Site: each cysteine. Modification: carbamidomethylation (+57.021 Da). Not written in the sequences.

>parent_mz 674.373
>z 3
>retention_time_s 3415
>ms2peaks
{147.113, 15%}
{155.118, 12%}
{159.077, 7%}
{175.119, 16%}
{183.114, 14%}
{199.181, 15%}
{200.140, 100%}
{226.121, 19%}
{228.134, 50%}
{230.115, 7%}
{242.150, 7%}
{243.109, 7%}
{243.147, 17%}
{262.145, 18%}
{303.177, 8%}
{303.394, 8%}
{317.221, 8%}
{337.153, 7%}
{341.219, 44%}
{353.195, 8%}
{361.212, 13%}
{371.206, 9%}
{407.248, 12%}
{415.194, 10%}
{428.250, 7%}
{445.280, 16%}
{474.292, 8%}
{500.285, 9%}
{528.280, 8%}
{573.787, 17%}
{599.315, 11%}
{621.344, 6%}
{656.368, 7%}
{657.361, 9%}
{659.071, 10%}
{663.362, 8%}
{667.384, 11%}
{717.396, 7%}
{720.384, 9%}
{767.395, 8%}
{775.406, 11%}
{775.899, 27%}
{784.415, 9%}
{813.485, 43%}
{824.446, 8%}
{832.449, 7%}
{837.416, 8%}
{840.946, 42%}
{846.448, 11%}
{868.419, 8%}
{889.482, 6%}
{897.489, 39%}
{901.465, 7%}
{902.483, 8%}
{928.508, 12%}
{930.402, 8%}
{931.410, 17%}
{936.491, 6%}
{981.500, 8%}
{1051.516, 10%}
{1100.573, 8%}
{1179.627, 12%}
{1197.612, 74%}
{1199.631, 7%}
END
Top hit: NLLIQNKPGDDPNKIVDK
Certainty: firm, 99%
Also possible: none found
Formula: C88H149N25O29
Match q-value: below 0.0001
Protein's organism: Homo sapiens
Observed mass: 2020.097 Da
Residues the ladder does not order: N1-L2, G9-D10, P12-K14
Explained peaks:
147.113 y1
262.145 y2
361.212 y3
474.292 y4
813.485 y7
407.248 y7^2+
928.508 y8
1100.573 y10
1197.612 y11
599.315 y11^2+
663.362 y12^2+
720.384 y13^2+
784.415 y14^2+
840.946 y15^2+
897.489 y16^2+
228.134 b2
341.219 b3
775.406 y14-H2O^2+
775.899 y14-NH3^2+
832.449 y15-NH3^2+
200.140 a2
242.150 internal-IQ
243.109 internal-QN
243.147 internal-NK
371.206 internal-QNK

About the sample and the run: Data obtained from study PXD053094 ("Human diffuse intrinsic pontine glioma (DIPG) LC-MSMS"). Derived from Homo sapiens. The sample: material: anti-Flag immunoprecipitate from whole-cell lysate; extract: Flag affinity pull-down, SDS-PAGE gel bands. Proteins were proteolysed with trypsin. Tandem mass spectra were obtained on Q Exactive HF by means of HCD fragmentation.